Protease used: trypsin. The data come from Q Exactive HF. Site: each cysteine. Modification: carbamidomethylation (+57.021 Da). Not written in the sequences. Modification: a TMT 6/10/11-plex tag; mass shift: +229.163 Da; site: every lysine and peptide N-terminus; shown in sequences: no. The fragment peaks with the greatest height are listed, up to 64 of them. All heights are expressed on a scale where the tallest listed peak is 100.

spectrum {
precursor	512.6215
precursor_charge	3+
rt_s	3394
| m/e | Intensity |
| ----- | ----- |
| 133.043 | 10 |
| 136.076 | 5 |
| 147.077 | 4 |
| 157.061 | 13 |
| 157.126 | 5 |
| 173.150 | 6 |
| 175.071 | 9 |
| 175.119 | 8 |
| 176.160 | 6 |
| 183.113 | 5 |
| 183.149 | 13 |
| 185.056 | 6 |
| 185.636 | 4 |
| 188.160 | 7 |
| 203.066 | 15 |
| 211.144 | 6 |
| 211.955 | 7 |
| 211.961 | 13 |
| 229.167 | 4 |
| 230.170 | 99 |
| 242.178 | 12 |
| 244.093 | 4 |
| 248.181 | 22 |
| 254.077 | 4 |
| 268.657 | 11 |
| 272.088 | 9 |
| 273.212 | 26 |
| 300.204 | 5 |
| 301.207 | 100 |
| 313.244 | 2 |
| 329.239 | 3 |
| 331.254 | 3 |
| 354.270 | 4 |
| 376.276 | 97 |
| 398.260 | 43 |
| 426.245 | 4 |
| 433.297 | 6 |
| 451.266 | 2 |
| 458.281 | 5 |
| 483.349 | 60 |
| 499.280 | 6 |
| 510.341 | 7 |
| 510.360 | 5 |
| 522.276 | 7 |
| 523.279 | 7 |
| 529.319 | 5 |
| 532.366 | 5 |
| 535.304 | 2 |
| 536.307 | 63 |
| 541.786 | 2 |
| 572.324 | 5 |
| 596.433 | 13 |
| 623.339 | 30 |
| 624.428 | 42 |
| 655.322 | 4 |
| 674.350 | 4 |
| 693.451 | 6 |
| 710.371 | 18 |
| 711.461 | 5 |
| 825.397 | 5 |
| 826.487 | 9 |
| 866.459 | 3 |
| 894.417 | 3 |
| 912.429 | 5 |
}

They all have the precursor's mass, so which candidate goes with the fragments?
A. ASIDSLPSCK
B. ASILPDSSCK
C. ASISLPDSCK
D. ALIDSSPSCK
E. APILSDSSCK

Which one? E, APILSDSSCK.

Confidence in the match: secure
Fragment assignments:
| m/z | ion |
|---|---|
| 133.043 | Imm-C(cam) |
| 147.077 | int SS-CO |
| 157.061 | int SS-H2O |
| 175.071 | int SS |
| 183.149 | int PI-CO |
| 185.056 | int SD-H2O |
| 203.066 | int SD |
| 211.144 | int PI |
| 230.170 | whole tag |
| 268.657 | y2++ |
| 273.212 | a1 |
| 301.207 | b1 |
| 376.276 | y1 |
| 398.260 | b2 |
| 483.349 | a3 |
| 536.307 | y2 |
| 596.433 | a4 |
| 623.339 | y3 |
| 624.428 | b4 |
| 693.451 | b5-H2O |
| 710.371 | y4 |
| 711.461 | b5 |
| 825.397 | y5 |
| 826.487 | b6 |
| 894.417 | y6-H2O |
| 912.429 | y6 |